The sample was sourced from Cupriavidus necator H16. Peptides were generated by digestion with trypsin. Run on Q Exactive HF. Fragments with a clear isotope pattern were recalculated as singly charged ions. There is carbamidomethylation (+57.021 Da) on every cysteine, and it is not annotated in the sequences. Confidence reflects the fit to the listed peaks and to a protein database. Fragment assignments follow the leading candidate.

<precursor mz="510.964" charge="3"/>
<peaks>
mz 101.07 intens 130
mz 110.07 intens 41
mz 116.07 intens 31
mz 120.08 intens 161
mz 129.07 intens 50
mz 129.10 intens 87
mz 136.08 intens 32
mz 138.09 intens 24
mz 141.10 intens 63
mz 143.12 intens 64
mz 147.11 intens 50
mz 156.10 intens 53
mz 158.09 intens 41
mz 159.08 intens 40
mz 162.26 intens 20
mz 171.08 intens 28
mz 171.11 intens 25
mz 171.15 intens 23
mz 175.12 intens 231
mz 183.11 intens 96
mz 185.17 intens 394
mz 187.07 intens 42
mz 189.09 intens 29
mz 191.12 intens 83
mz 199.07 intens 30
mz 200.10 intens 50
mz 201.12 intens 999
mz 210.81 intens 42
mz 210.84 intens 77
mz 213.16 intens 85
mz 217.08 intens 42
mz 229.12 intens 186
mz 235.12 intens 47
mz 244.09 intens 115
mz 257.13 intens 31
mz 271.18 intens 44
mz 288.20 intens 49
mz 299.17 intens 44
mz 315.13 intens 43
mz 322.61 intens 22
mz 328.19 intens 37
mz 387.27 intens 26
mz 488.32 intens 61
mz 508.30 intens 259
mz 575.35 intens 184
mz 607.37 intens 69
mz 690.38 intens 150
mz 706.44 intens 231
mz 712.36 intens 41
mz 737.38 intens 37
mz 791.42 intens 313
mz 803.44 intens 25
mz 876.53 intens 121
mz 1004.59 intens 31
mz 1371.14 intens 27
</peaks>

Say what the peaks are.
101.07 -> imm. Q | 110.07 -> imm. H | 158.09 -> y1-NH3 | 175.12 -> y1 | 185.17 -> a2 | 200.10 -> int. AGA | 213.16 -> b2 | 244.09 -> int. DAG | 257.13 -> int. GAQ | 299.17 -> int. QGI | 315.13 -> int. DAGA | 328.19 -> b3 | 508.30 -> y4 | 607.37 -> y5 | 706.44 -> y6 | 712.36 -> b8 | 876.53 -> y8 | 1004.59 -> y9

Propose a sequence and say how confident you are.
VLDAGAQGIVVPHVR (prob. 0.99)